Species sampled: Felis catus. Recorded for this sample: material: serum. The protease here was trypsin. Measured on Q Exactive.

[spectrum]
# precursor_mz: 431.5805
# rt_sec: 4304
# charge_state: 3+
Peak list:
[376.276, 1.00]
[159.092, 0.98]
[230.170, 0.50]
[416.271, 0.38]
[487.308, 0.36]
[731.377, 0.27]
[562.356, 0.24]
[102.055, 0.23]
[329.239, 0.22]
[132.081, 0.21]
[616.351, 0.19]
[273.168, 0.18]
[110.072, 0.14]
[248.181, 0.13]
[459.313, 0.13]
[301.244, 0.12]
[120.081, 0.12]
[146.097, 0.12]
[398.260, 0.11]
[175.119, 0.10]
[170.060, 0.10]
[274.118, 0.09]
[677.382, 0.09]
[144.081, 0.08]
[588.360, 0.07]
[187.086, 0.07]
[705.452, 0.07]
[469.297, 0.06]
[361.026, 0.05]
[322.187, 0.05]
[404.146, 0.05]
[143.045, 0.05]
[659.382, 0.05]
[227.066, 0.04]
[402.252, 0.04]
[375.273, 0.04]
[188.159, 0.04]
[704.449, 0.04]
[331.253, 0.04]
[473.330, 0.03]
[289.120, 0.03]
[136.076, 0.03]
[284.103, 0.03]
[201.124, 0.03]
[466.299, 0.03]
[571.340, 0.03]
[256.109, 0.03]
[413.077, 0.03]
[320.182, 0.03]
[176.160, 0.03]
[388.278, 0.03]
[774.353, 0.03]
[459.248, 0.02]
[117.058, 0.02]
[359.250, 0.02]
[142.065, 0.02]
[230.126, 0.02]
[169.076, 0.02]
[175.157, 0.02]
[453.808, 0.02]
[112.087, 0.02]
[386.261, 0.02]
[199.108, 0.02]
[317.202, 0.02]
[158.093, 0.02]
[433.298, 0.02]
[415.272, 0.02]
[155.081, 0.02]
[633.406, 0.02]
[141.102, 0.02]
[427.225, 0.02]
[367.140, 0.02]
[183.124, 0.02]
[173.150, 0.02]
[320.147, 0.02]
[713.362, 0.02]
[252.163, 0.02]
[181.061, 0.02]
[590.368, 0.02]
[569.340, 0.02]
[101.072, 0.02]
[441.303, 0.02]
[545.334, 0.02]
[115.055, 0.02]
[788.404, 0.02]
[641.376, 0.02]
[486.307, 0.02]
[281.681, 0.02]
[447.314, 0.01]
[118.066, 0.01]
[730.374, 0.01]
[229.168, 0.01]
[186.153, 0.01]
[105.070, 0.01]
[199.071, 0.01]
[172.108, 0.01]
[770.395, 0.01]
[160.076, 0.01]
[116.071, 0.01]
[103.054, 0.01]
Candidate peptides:
- (+229.16)-VSAEDWK(+229.16) | 95%
Monoisotopic mass: 1291.7178 Da
Precursor error: +1.4 ppm
Neutral mass: 1291.720 Da
Assigned peaks:
* 102.055 = imm E
* 159.092 = imm W
* 230.170 = whole tag
* 273.168 = y2-NH3++
* 281.681 = y2++
* 301.244 = a1+
* 329.239 = b1+
* 359.250 = y1-NH3+
* 376.276 = y1+
* 388.278 = a2+
* 398.260 = b2-H2O+
* 416.271 = b2+
* 459.313 = a3+
* 469.297 = b3-H2O+
* 487.308 = b3+
* 545.334 = y2-NH3+
* 562.356 = y2+
* 616.351 = b4+
* 677.382 = y3+
* 713.362 = b5-H2O+
* 731.377 = b5+